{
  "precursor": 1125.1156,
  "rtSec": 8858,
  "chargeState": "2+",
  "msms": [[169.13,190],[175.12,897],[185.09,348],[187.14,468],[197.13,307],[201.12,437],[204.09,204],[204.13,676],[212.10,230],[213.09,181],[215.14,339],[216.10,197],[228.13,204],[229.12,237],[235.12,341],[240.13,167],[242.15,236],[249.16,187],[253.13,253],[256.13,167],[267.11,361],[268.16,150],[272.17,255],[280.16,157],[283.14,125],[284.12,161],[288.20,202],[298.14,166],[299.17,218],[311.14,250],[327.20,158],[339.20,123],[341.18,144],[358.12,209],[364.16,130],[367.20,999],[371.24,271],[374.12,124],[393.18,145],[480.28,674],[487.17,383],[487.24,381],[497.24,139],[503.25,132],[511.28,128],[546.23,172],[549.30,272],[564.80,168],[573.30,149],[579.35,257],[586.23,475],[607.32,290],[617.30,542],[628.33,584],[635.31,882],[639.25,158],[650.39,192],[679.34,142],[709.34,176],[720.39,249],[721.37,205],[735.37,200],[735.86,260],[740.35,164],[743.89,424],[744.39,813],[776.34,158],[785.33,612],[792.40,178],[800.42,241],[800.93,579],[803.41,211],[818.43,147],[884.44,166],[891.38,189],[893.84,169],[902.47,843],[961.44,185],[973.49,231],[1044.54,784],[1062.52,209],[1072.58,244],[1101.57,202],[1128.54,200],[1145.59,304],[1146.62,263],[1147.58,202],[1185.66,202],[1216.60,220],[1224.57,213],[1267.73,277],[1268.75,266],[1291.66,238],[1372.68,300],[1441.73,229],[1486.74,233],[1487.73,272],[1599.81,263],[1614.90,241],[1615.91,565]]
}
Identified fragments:
| m/z | ion |
|---|---|
| 367.20 | y3+ |
| 635.31 | b6+ |
| 902.47 | b9+ |
| 1044.54 | b11+ |
| 204.13 | y2+ |
| 480.28 | y4+ |
| 617.30 | b6-H2O+ |
| 187.14 | a2+ |
| 743.89 | b15++ |
| 215.14 | b2+ |
| 197.13 | b2-H2O+ |
| 1145.59 | b12+ |
| 607.32 | a6+ |
| 1487.73 | b15+ iso1 |
| 579.35 | y5+ |
| 800.42 | b16++ |
| 1614.90 | y16+ |
| 242.15 | int AVA |
| 1486.74 | b15+ |
| 973.49 | b10+ |
| 299.17 | int NLA |
| 803.41 | b8+ |
| 735.37 | b15-NH3++ |
| 650.39 | y6+ |
| 284.12 | int GPE |
| 268.16 | int LGP |
| 573.30 | b12++ |
| 364.16 | int PEH |
| 339.20 | int PAVA |
Interpretation: TLGPEHPAVAATLNNLAVLYGK 99%
PTMs: none
Formula: C102H165N27O30
Mass error: -2.2 ppm
Matched intensity: 37%
Order taken from the database: T1-L2, G3-H6, P7-A8, L13-N15, G21-K22

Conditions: Organism(s): Schistosoma mansoni. enzyme=trypsin.